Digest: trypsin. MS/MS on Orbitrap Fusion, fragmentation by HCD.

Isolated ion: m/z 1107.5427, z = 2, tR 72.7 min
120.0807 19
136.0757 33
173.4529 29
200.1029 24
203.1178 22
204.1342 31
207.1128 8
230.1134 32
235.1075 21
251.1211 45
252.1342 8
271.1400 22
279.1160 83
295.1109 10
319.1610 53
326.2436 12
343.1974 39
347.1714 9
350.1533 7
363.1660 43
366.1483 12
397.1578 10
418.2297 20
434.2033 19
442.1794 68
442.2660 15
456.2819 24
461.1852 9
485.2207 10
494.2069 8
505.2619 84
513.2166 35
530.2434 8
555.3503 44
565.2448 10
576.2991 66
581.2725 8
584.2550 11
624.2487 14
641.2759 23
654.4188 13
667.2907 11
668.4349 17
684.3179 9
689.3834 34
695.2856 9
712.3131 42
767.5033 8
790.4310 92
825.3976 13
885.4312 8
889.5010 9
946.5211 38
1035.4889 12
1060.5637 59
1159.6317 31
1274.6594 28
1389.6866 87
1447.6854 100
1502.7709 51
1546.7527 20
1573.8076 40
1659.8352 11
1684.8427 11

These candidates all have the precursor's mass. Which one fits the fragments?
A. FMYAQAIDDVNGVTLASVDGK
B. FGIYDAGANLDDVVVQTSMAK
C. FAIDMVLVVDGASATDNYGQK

Answer: A

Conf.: secure
Peaks accounted for:
790.4310  y8
1389.6866  y14
505.2619  y5
279.1160  b2
442.1794  b3
576.2991  y6
1060.5637  y11
319.1610  y3
1502.7709  y15
251.1211  a2
363.1660  int. YAQ
712.3131  b6
1573.8076  y16
946.5211  y10
513.2166  b4
689.3834  y7
136.0757  imm(Y)
1159.6317  y12
204.1342  y2
1274.6594  y13
200.1029  int. AQ
641.2759  b5
271.1400  int. AQA
235.1075  int. YA
418.2297  y4
434.2033  int. YAQA
120.0807  imm(F)
624.2487  b5-17
825.3976  b7
366.1483  int. MYA
1684.8427  y17-17
485.2207  a4
295.1109  int. MY
695.2856  b6-17
889.5010  y9
684.3179  a6
207.1128  int. YA-28
494.2069  int. MYAQ